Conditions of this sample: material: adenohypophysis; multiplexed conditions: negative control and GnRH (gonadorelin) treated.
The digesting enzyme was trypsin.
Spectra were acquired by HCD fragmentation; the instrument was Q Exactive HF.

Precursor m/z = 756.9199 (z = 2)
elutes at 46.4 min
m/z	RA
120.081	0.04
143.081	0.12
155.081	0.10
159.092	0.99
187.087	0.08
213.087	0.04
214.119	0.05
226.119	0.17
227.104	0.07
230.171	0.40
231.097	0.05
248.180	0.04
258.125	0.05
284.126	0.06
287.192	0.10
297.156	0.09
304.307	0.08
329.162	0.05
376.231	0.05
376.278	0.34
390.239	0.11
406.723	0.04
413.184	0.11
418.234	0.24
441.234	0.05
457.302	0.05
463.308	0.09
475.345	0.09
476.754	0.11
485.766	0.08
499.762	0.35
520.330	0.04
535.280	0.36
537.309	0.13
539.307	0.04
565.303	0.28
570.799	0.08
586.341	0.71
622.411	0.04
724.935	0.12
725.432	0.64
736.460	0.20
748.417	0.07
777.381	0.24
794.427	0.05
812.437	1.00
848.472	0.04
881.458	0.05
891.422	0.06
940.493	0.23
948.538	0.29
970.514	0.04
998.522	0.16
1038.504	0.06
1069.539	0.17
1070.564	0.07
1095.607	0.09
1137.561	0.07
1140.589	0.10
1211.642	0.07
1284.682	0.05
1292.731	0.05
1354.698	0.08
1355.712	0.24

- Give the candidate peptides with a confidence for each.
  [+229.1629]-GMFPDNFVK[+229.1629] (0.99)

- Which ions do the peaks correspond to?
  120.081 [immonium F] | 230.171 [whole tag] | 287.192 [b1] | 376.278 [y1] | 390.239 [a2] | 418.234 [b2] | 475.345 [y2] | 537.309 [a3] | 539.307 [y7-H2O 2+] | 565.303 [b3] | 622.411 [y3] | 736.460 [y4] | 777.381 [b5] | 891.422 [b6] | 948.538 [y6] | 1038.504 [b7] | 1095.607 [y7] | 1137.561 [b8]

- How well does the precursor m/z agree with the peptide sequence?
  m/z (calc) = 756.9179; error = +2.7 ppm.

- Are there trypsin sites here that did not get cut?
  No, none.

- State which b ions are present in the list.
  b1, b2, b3, b5, b6, b7 and b8.

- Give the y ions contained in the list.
  y1, y2, y3, y4, y6 and y7.